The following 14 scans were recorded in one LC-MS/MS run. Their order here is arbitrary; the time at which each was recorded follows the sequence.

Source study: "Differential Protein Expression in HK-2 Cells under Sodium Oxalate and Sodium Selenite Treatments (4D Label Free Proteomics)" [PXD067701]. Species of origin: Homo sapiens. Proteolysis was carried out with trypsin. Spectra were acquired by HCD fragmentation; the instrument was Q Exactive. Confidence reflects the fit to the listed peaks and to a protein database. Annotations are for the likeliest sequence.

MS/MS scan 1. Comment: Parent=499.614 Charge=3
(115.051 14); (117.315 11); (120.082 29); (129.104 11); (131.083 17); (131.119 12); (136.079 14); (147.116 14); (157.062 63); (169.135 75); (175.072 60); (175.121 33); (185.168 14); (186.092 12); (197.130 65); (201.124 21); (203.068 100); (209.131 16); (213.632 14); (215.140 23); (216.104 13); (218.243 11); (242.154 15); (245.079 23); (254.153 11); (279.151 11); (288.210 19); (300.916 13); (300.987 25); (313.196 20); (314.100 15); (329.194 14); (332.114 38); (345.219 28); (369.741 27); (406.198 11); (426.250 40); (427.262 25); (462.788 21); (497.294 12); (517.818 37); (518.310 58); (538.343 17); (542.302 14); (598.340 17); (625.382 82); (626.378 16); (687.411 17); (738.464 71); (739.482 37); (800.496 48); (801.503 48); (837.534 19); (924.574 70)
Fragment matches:
- 175.121: y1
- 288.210: y2
- 538.343: y4
- 625.382: y5
- 313.196: y5++
- 738.464: y6
- 369.741: y6++
- 837.534: y7
- 924.574: y8
- 462.788: y8++
- 203.068: b2
- 332.114: b3
- 517.818: y9-H2O++
- 518.310: y9-NH3++
- 314.100: b3-H2O
- 175.072: a2
- 201.124: internal IS
- 242.154: internal LQ
- 245.079: internal DE
Peptide: SDELQSVISHLLR
How sure: 99%
Other possibilities: none found
Recorded at 119.3 min

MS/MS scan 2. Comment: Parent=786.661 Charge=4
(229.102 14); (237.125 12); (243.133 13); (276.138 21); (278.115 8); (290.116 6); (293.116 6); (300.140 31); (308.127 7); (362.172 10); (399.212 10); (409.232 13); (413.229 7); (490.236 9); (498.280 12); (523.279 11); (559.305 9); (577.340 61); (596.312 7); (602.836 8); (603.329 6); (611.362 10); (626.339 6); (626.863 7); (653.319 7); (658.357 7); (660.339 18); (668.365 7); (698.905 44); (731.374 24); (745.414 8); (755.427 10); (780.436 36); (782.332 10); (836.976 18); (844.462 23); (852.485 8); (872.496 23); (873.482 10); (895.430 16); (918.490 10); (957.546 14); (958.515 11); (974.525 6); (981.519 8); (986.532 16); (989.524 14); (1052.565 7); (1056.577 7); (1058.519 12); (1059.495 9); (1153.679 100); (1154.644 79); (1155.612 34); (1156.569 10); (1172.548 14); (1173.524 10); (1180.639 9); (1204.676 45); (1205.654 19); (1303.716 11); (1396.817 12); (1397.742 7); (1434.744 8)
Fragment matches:
- 409.232: y3
- 523.279: y4
- 660.339: y5
- 731.374: y6
- 844.462: y7
- 957.546: y8
- 1153.679: y10
- 577.340: y10++
- 626.863: y11++
- 1396.817: y13
- 698.905: y13++
- 780.436: y14++
- 836.976: y15++
- 872.496: y16++
- 986.532: y18++
- 362.172: b3
- 490.236: b4
- 782.332: b6
- 895.430: b7
- 1172.548: b9
- 229.102: internal PM
- 276.138: internal FQ
- 278.115: internal YN
- 290.116: internal YGS-H2O
- 293.116: internal YE
- 300.140: internal PMA
- 308.127: internal YGS
Peptide: DVFQYELYNPMALYGSVPVLLAHNPHR
How sure: 99%
Other possibilities: none found
Recorded at 139.3 min

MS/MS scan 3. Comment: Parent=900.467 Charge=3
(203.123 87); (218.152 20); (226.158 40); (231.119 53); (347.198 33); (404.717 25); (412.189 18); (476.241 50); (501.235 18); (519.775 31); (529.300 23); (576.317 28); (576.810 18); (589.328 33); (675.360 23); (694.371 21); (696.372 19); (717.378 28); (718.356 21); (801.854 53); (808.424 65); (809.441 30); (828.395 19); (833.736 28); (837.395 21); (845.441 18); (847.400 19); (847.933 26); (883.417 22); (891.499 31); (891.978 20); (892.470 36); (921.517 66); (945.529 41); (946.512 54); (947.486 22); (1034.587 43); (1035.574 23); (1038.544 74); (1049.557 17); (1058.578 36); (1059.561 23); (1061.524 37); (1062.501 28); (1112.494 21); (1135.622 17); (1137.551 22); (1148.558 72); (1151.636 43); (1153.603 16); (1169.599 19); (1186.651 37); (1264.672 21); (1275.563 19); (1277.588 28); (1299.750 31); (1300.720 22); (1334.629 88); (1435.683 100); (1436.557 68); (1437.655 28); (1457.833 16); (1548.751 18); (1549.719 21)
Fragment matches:
- 347.198: y3
- 476.241: y4
- 589.328: y5
- 717.378: y6
- 845.441: y7
- 946.512: y8
- 1061.524: y9
- 1148.558: y10
- 1277.588: y11
- 1334.629: y12
- 1435.683: y13
- 1548.751: y14
- 231.119: b2
- 1038.544: b9
- 519.775: b9++
- 1151.636: b10
- 576.317: b10++
- 203.123: a2
Peptide: MVPKPEEINLLTGESDTQQIEAEK
How sure: 99%
Other possibilities: none found
Recorded at 64.7 min

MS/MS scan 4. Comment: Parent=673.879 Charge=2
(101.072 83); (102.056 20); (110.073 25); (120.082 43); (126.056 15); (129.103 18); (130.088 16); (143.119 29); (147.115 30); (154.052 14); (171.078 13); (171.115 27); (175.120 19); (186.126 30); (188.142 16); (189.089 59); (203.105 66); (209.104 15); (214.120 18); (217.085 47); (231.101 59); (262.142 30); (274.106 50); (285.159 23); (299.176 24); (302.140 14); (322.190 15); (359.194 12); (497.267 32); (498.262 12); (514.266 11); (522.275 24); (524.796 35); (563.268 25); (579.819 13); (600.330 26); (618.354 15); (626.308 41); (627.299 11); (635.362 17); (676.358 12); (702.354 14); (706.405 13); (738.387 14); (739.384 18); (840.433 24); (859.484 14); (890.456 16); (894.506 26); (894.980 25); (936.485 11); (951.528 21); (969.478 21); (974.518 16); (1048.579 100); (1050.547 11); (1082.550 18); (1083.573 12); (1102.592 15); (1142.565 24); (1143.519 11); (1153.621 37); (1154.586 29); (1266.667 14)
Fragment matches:
- 147.115: y1
- 894.506: y8
- 951.528: y9
- 1048.579: y10
- 524.796: y10++
- 171.115: b2
- 299.176: b3
- 129.103: y1-H2O
- 130.088: y1-NH3
- 618.354: y5-NH3
- 579.819: y11-H2O++
- 522.275: b6-H2O
- 143.119: a2
- 101.072: immonium Q
- 120.082: immonium F
Peptide: LGQPGSTALDLFK
How sure: 99%
Other possibilities: none found
Recorded at 76.8 min

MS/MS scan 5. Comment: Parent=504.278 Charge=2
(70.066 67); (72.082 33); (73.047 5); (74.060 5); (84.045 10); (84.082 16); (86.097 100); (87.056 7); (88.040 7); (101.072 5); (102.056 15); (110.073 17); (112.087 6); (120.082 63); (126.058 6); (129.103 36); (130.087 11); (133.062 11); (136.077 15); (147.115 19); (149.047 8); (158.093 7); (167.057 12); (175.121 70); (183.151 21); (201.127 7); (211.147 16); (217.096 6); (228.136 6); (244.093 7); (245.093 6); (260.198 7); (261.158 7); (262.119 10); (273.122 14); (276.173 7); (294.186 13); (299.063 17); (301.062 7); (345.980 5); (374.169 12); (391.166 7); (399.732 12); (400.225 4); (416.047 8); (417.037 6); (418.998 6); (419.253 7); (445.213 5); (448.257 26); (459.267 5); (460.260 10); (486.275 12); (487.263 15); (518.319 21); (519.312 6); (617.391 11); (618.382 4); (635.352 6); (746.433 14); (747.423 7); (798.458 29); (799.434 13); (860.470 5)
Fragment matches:
- 175.121: y1
- 419.253: y3
- 518.319: y4
- 617.391: y5
- 746.433: y6
- 860.470: y7
- 262.119: b2
- 391.166: b3
- 158.093: y1-NH3
- 245.093: b2-NH3
- 72.082: immonium V
- 84.045: immonium E-H2O
- 86.097: immonium L/I
- 87.056: immonium N
- 102.056: immonium E
- 112.087: immonium R-NH3
- 120.082: immonium F
Peptide: FNEVVIMR
How sure: 98%
Other possibilities: none found
Recorded at 38.8 min

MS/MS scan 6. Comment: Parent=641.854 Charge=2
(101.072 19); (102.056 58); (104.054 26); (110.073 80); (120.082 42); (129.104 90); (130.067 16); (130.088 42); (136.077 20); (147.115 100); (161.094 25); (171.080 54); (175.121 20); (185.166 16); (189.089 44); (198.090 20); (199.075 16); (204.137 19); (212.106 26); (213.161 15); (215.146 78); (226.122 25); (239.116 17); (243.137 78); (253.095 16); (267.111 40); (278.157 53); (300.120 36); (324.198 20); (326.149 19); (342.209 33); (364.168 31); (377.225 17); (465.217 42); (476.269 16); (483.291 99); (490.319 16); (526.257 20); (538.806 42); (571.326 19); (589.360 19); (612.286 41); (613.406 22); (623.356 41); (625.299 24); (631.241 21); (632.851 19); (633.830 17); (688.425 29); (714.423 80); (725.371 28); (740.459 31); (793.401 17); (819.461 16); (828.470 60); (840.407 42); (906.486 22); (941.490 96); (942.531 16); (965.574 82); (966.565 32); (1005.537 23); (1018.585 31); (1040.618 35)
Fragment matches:
- 147.115: y1
- 278.157: y2
- 377.225: y3
- 740.459: y6
- 965.574: y8
- 483.291: y8++
- 189.089: b2
- 793.401: b7
- 906.486: b8
- 129.104: y1-H2O
- 130.088: y1-NH3
- 538.806: y9-H2O++
- 171.080: b2-H2O
- 300.120: b3-H2O
- 161.094: a2
- 632.851: prec-H2O++
- 476.269: internal PQHL
- 688.425: internal PQHLLV
- 101.072: immonium Q
- 102.056: immonium E
- 104.054: immonium M
- 110.073: immonium H
Peptide: TSEPQHLLVMK
How sure: 99%
Other possibilities: none found
Recorded at 23.5 min

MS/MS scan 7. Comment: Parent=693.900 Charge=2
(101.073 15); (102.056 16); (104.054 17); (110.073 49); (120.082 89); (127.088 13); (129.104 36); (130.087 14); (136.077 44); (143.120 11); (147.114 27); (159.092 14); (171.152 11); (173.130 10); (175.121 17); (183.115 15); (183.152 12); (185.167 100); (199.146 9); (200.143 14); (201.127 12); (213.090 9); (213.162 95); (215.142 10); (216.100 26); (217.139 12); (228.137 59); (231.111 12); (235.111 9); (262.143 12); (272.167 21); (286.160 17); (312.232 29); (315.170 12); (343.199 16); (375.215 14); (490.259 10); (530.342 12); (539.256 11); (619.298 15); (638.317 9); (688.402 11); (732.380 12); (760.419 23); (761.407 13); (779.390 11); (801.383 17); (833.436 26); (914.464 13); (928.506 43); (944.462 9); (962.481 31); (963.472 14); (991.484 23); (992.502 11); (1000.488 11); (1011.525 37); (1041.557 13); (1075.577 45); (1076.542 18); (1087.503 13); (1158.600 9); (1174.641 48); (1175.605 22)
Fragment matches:
- 147.114: y1
- 262.143: y2
- 490.259: y4
- 619.298: y5
- 732.380: y6
- 833.436: y7
- 962.481: y8
- 1174.641: y10
- 213.162: b2
- 312.232: b3
- 129.104: y1-H2O
- 130.087: y1-NH3
- 944.462: y8-H2O
- 185.167: a2
- 102.056: immonium E
Peptide: IVVLETLEDIDK
How sure: 99%
Other possibilities: none found
Recorded at 95.9 min

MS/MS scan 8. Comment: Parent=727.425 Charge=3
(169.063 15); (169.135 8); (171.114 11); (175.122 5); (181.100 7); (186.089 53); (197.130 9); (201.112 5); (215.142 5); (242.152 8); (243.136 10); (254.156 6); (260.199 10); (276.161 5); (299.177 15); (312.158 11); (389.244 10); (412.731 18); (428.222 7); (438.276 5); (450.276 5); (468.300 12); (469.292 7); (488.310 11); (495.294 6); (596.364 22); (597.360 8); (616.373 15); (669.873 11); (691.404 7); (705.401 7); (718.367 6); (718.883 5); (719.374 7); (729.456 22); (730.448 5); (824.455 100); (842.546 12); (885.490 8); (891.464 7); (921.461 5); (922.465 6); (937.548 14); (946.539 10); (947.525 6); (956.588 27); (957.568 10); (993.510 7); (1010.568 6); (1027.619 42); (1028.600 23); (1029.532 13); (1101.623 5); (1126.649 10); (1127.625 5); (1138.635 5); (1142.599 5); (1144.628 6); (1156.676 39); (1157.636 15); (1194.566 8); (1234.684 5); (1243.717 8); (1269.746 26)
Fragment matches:
- 175.122: y1
- 468.300: y4
- 596.364: y6
- 824.455: y8
- 412.731: y8++
- 937.548: y9
- 1234.684: y12
- 171.114: b2
- 242.152: b3
- 438.276: b5
- 495.294: b6
- 691.404: b8
- 946.539: b11
- 1144.628: b13
- 1243.717: b14
- 1126.649: b13-H2O
- 450.276: internal PVGPV
Peptide: VAAPVGPVGPTPTVLPMGAPVPR
How sure: 99%
Other possibilities: none found
Recorded at 109.0 min

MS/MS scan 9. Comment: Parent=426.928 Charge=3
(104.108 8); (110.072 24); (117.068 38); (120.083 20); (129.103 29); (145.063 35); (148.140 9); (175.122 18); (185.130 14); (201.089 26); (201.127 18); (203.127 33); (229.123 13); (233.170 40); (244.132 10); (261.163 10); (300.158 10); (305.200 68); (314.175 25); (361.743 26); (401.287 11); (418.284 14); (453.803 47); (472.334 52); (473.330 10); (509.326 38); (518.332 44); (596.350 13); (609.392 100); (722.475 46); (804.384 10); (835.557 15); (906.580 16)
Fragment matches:
- 175.122: y1
- 401.287: y3
- 472.334: y4
- 609.392: y5
- 305.200: y5++
- 722.475: y6
- 361.743: y6++
- 835.557: y7
- 418.284: y7++
- 906.580: y8
- 453.803: y8++
- 518.332: y9++
- 145.063: b2
- 244.132: b3
- 509.326: y9-H2O++
- 117.068: a2
- 185.130: internal AL
- 201.089: internal EA
- 201.127: internal VE-CO
- 229.123: internal VE
- 300.158: internal VEA
- 314.175: internal EAL
- 110.072: immonium H
Peptide: SGVEALIHAILR
How sure: 99%
Other possibilities: none found
Recorded at 118.0 min

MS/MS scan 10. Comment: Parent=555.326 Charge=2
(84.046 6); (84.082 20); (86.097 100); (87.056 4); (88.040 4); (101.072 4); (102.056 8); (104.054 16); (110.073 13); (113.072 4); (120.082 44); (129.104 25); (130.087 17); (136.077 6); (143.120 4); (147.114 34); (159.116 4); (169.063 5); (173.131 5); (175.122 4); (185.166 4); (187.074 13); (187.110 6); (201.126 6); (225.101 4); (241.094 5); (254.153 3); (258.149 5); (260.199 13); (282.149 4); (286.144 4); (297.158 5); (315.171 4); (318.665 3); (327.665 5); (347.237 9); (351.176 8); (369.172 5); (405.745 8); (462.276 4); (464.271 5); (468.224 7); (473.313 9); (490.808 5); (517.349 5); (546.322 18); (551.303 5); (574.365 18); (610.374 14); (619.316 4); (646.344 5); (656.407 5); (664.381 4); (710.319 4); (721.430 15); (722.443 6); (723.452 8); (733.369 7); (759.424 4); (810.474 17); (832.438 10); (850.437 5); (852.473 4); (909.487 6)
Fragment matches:
- 147.114: y1
- 260.199: y2
- 473.313: y4
- 610.374: y5
- 723.452: y6
- 810.474: y7
- 405.745: y7++
- 490.808: y9++
- 187.074: b2
- 850.437: b8
- 129.104: y1-H2O
- 130.087: y1-NH3
- 169.063: b2-H2O
- 282.149: b3-H2O
- 369.172: b4-H2O
- 619.316: b6-H2O
- 733.369: b7-H2O
- 832.438: b8-H2O
- 102.056: a1
- 546.322: prec-H2O++
- 173.131: internal LS-CO
- 201.126: internal LS
- 258.149: internal GLS
- 84.046: immonium E-H2O
- 84.082: immonium K-NH3
- 86.097: immonium L/I
- 87.056: immonium N
- 110.073: immonium H
Peptide: EGLSLHNVLK
How sure: 99%
Other possibilities: none found
Recorded at 52.2 min

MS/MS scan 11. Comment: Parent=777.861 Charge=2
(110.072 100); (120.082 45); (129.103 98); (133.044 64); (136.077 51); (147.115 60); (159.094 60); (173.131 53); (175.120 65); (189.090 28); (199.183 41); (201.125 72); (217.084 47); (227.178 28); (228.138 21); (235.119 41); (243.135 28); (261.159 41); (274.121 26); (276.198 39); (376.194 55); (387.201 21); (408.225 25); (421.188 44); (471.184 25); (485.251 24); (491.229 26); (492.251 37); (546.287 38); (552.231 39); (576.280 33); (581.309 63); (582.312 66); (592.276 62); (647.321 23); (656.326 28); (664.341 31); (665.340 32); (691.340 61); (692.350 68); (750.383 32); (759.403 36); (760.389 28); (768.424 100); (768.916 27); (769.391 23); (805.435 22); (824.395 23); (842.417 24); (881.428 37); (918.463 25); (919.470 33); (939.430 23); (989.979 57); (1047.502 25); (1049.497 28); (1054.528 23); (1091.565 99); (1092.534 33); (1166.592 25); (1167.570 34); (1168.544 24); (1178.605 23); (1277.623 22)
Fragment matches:
- 147.115: y1
- 261.159: y2
- 408.225: y3
- 750.383: y6
- 881.428: y7
- 1091.565: y9
- 546.287: y9++
- 1178.605: y10
- 217.084: b2
- 129.103: y1-H2O
- 189.090: a2
- 120.082: immonium F
- 133.044: immonium C(cam)
Peptide: SEC(cam)SPLMNDIFNK
How sure: 99%
Other possibilities: none found
Recorded at 67.6 min

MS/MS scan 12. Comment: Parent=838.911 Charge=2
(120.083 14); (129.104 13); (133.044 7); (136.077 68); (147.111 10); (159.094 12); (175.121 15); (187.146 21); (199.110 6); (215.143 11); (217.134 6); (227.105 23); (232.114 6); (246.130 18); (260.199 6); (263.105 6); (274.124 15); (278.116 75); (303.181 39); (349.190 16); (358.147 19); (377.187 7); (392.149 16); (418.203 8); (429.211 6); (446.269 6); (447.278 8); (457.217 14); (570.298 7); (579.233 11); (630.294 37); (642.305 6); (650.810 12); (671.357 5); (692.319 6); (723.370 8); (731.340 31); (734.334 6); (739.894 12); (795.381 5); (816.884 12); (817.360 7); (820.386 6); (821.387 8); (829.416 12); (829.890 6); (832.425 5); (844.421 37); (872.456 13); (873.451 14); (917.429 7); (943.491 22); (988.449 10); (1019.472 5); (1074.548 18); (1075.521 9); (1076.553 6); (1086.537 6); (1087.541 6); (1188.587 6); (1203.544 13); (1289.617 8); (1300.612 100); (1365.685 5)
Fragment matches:
- 175.121: y1
- 303.181: y2
- 418.203: y3
- 630.294: y5
- 731.340: y6
- 844.421: y7
- 943.491: y8
- 1074.548: y9
- 1300.612: y11
- 650.810: y11++
- 278.116: b3
- 377.187: b4
- 734.334: b7
- 642.305: y11-NH3++
- 349.190: a4
- 829.890: prec-H2O++
- 187.146: internal LT-CO
- 199.110: internal TP
- 215.143: internal LT
- 227.105: internal PE
- 358.147: internal PEM
- 457.217: internal VPEM
- 570.298: internal PEMVL
- 136.077: immonium Y
Peptide: GGYVPEMVLTPDDQR
How sure: 99%
Other possibilities: none found
Recorded at 62.1 min

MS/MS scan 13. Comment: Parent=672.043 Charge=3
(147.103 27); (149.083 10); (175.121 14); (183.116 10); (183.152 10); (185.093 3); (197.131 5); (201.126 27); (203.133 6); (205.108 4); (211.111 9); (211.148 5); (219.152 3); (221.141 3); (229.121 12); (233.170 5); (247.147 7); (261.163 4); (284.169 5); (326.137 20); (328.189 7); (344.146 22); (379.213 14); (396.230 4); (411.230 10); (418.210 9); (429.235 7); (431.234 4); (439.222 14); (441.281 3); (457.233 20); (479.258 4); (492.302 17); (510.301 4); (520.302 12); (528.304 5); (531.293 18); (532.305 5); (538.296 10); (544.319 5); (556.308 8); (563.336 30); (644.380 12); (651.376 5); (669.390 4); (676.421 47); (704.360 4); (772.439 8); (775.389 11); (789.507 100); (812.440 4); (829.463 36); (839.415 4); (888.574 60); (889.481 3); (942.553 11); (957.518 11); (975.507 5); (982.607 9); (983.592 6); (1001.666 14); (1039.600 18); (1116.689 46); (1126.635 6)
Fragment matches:
- 175.121: y1
- 418.210: y3
- 531.293: y4
- 644.380: y5
- 772.439: y6
- 829.463: y7
- 942.553: y8
- 1039.600: y9
- 520.302: y9++
- 1126.635: y10
- 185.093: b2
- 431.234: b4
- 544.319: b5
- 775.389: b7
- 975.507: b9
- 812.440: y7-NH3
- 396.230: internal PLGQ
Peptide: SPVFLC(cam)ALSPLGQLLQDR
How sure: 99%
Other possibilities: none found
Recorded at 142.5 min

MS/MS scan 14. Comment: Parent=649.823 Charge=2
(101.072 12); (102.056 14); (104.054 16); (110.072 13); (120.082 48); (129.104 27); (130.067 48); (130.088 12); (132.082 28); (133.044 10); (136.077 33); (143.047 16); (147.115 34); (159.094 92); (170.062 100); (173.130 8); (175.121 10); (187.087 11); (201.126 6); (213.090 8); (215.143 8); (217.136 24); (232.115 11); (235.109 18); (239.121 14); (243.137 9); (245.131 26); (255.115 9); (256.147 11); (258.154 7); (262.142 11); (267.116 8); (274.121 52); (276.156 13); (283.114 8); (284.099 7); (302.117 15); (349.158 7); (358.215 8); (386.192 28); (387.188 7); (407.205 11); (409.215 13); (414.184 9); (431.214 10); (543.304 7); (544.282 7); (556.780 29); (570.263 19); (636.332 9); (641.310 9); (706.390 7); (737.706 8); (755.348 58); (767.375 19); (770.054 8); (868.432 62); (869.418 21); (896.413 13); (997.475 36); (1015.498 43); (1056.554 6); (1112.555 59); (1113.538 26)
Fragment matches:
- 147.115: y1
- 276.156: y2
- 407.205: y3
- 570.263: y4
- 755.348: y6
- 868.432: y7
- 1015.498: y8
- 1112.555: y9
- 556.780: y9++
- 431.214: b3
- 129.104: y1-H2O
- 130.088: y1-NH3
- 997.475: y8-H2O
- 256.147: a2
- 641.310: prec-NH3++
- 217.136: internal PF-CO
- 245.131: internal PF
- 358.215: internal PFL
- 101.072: immonium Q
- 102.056: immonium E
- 104.054: immonium M
- 120.082: immonium F
- 136.077: immonium Y
- 159.094: immonium W
Peptide: WPFLGQYMEK
How sure: 99%
Other possibilities: none found
Recorded at 88.2 min